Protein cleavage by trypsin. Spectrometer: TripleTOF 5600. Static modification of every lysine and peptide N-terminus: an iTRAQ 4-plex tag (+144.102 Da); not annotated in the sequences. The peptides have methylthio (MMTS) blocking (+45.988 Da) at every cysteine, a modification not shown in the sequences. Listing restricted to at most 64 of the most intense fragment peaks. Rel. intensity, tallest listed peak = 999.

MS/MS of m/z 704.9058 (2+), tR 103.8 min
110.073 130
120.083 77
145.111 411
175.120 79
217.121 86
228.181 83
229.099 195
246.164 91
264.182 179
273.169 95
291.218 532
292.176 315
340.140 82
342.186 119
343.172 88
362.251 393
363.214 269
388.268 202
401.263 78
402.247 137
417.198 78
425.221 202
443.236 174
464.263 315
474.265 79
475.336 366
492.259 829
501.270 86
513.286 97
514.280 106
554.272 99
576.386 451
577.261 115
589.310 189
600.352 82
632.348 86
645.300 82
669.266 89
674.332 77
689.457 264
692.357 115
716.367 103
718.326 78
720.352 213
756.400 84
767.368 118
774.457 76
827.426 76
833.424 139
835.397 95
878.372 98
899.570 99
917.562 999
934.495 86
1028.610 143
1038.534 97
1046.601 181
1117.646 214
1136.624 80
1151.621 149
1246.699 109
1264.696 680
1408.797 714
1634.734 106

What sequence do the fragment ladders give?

The precursor is at m/z 704.9058, its charge is 2+, and its neutral mass is 1407.797 Da.

The y series goes from the C-terminus, and its starting value is water plus a proton (19.018):
y1 291.218: +272.200 = K(+144.10)
y2 362.251: +71.033 = A
y3 475.336: +113.085 = L/I
y4 576.386: +101.050 = T
y5 689.457: +113.071 = L/I
y7 917.562: +228.105 = possibly D + L/I, or E + V, or M + P, or N + N
y8 1046.601: +129.039 = E
y9 1117.646: +71.045 = A
Mass difference, last y ion to MH+: 291.16 = F with the terminal +144.10

Series: b; read from: N-terminus; start: a proton (1.007):
b1 292.176: +291.169 = F with the terminal +144.10
b2 363.214: +71.038 = A
b3 492.259: +129.045 = E
b4 589.310: +97.051 = P
b5 720.352: +131.042 = M
b6 833.424: +113.072 = L/I

Peptide matched to the spectrum: FAEPMITLAK, computed mass 1407.804 Da. The mass differences alone cannot distinguish L from I.

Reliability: 99%
Peak identities:
120.083 → Imm-F
145.111 → intact tag
229.099 → internal-PM
264.182 → a1+
291.218 → y1+
292.176 → b1+
342.186 → internal-PMI
362.251 → y2+
363.214 → b2+
402.247 → y6-NH3++
464.263 → a3+
475.336 → y3+
492.259 → b3+
576.386 → y4+
589.310 → b4+
689.457 → y5+
692.357 → a5+
720.352 → b5+
833.424 → b6+
917.562 → y7+
934.495 → b7+
1028.610 → y8-H2O+
1046.601 → y8+
1117.646 → y9+